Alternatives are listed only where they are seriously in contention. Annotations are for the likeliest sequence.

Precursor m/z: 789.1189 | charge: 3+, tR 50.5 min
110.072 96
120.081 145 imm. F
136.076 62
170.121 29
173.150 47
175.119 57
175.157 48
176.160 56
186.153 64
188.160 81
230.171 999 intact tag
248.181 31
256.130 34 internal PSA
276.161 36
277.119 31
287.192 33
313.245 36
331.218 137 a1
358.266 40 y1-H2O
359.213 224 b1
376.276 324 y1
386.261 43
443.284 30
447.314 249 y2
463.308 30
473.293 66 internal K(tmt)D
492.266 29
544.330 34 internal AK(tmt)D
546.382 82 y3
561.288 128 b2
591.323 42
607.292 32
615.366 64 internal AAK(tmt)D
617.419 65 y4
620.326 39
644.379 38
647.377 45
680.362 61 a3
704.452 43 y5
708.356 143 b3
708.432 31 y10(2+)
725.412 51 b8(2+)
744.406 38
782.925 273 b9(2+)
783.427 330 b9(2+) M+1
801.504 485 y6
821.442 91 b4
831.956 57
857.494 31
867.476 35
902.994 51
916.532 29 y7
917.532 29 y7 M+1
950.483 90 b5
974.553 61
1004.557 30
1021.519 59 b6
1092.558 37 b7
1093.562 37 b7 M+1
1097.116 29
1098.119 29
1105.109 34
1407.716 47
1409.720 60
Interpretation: (tmt)-EW(ox)FLEAAK(tmt)DPSAVAK(tmt) - 90%
Mods: a TMT 6/10/11-plex tag on the N-terminus, oxidation on W2, a TMT 6/10/11-plex tag on K8 and a TMT 6/10/11-plex tag on K15; Elemental formula: C101[13C]12H176N21[15N]3O30; Calculated mass: 2364.3298 Da; Precursor error: +2.1 ppm; Explained intensity: 74%; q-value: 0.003; Neutral mass: 2364.335 Da

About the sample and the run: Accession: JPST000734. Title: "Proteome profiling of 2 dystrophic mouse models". The origin of the sample is Mus musculus. Sample details: strain: C57BL/6 background; material: tibialis anterior muscle; health: mixed: healthy and Duchenne muscular dystrophy models; time: 16 weeks of age; multiplexed genotypes: wild type, mdx, mdx52 (3 mice each); fraction: IEF fraction 55. Digest: trypsin. These are HCD spectra acquired on Q Exactive.